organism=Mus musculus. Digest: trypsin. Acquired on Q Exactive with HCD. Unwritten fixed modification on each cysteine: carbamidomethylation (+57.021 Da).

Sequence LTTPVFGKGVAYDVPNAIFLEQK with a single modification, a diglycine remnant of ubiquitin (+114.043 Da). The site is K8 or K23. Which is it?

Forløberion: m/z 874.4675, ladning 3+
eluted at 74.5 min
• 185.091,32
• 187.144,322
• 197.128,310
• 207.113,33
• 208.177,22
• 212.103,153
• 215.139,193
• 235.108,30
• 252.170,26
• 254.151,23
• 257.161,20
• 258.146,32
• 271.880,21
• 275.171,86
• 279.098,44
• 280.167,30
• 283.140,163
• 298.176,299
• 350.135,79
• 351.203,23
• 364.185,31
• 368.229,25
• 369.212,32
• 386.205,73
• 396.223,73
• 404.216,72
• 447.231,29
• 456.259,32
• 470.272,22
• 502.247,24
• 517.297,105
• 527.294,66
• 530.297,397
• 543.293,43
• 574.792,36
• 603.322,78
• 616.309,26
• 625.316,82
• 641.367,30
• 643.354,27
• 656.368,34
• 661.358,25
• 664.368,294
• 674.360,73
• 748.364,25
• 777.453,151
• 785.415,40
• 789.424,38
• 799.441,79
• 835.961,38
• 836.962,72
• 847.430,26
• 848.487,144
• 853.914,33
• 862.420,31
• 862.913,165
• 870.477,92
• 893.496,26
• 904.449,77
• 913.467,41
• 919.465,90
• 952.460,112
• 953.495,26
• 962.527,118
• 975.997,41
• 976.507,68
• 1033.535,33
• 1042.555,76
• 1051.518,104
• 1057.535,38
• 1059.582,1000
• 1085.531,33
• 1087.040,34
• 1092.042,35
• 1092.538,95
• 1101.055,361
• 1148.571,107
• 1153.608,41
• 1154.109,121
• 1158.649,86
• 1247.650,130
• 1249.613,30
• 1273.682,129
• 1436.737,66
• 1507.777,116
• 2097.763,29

The peptide is LTTPVFGK[+114.0429]GVAYDVPNAIFLEQK, with the modification on K8. The ions y9^2+ at 530.297, y5 at 664.368 and y9 at 1059.582 fit K8 and not K23.

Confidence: 0.99
Peak labels: 187.144 a2, 197.128 b2-H2O, 207.113 int AY-CO, 212.103 int PN, 215.139 b2, 235.108 int AY, 257.161 y2-H2O, 258.146 y2-NH3, 275.171 y2, 279.098 int YD, 283.140 int PNA, 298.176 b3-H2O, 350.135 int AYD, 386.205 y3-H2O, 396.223 int PNAI, 404.216 y3, 447.231 int FGK[+114.0429], 456.259 int GK[+114.0429]GV, 470.272 int K[+114.0429]GVA, 517.297 y4, 530.297 y9^2+, 543.293 int PNAIF, 641.367 b6-H2O, 643.354 int PVFGK[+114.0429], 664.368 y5, 777.453 y6, 848.487 y7, 953.495 y16^2+, 962.527 y8, 1042.555 y9-NH3, 1059.582 y9, 1153.608 y20^2+, 1158.649 y10, 1273.682 y11, 1436.737 y12, 1507.777 y13